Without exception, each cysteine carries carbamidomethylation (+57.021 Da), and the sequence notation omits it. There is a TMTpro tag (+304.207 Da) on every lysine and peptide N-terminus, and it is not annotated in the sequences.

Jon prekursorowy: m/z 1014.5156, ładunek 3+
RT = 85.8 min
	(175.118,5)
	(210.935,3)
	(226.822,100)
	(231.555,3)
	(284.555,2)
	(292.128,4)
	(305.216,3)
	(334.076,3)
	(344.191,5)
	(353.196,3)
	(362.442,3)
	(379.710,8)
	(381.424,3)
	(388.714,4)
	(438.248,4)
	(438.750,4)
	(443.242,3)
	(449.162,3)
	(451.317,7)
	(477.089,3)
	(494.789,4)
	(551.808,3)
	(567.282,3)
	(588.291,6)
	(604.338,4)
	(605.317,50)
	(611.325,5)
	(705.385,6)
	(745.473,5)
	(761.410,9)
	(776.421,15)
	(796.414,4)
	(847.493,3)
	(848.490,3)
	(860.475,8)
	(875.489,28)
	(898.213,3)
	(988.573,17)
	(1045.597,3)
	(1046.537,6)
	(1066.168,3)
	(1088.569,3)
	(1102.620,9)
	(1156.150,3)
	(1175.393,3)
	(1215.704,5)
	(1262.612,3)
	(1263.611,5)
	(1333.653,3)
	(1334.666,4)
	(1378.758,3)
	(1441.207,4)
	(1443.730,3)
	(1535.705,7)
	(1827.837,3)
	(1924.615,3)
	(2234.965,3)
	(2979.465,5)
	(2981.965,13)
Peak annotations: y1 = 175.118, y4 = 605.317, y6 = 761.410, y7 = 860.475, y9 = 1046.537, y11 = 1262.612, y12 = 1333.653, y14 = 1535.705, b3 = 604.338, b4 = 705.385, b5 = 776.421, b6 = 875.489, b7 = 988.573, b8 = 1045.597, b9 = 1102.620, b10 = 1215.704, b11 = 1378.758, y4-NH3 = 588.291, a6 = 847.493, YQ internal = 292.128, intact tag = 305.216, a6 M+1 = 848.490, y11 M+1 = 1263.611, y12 M+1 = 1334.666
Peptide: NGQTAVIGGIYQSDATDGEVGVPWFR
Confidence: very high
Modified residues: only the fixed ones | Theoretical neutral mass: 3040.5215 Da | Share of listed intensity explained: 47% | Cleavages seen: 17 of 25 | Neutral mass: 3040.525 Da | Order not shown by the fragments: N1-Q3, S13-D14, T16-D17, G18-E19, G21-V22, P23-F25

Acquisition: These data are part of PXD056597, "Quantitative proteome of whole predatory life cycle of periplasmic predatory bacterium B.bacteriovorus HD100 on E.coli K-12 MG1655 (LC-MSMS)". This sample is of Bdellovibrio bacteriovorus HD100 origin. Sample details: strain: HD100 and K-12 MG1655; material: cell pellet; genotype: wild type; medium: Ca/HEPES buffer. Protease for the digest: trypsin. Instrument for these spectra: Orbitrap Fusion Lumos.